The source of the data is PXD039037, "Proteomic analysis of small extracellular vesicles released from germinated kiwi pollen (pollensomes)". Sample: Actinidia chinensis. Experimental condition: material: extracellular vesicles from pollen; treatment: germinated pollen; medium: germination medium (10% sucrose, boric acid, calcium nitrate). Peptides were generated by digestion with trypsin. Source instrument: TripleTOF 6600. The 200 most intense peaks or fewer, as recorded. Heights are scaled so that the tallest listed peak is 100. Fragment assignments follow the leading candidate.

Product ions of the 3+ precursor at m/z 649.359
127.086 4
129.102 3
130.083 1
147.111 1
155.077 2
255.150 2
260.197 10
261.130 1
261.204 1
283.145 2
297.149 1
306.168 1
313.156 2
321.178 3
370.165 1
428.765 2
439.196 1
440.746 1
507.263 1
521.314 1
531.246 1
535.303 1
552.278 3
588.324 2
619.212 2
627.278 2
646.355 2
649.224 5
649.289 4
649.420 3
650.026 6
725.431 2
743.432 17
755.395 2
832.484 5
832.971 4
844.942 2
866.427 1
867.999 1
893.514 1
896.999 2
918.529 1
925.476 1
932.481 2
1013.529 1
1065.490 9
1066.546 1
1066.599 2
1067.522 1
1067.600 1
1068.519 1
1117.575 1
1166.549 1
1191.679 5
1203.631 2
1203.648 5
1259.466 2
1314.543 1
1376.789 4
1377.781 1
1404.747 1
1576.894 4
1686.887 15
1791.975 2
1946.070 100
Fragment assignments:
| m/z | ion |
|---|---|
| 127.086 | a2 |
| 129.102 | y1-18 |
| 147.111 | y1 |
| 260.197 | y2 |
| 283.145 | b4 |
| 370.165 | b5 |
| 439.196 | b6-18 |
| 440.746 | y8^2 |
| 552.278 | b7-18 |
| 725.431 | y7-18 |
| 743.432 | y7 |
| 755.395 | b9 |
| 832.484 | y16^2 |
| 867.999 | y17^2 |
| 1066.599 | b12 |
| 1067.600 | b12 iso1 |
| 1191.679 | y11 |
| 1203.648 | b13 |
| 1376.789 | y13 |
| 1377.781 | y13 iso1 |
| 1576.894 | y15 |
| 1686.887 | b18 |
| 1791.975 | y18 |
| 1946.070 | precursor |
Ranking: {"GPGASSIGKPTLHPATVDLK": "99%"}
Modified residues: none; Calculated mass: 1945.0633 Da; Bond coverage: 10 of 19; Protein's organism: Actinidia chinensis; Residues whose order the peaks leave open: G1-P2, S6-I7, G8-K9, P10-L12, P14-D18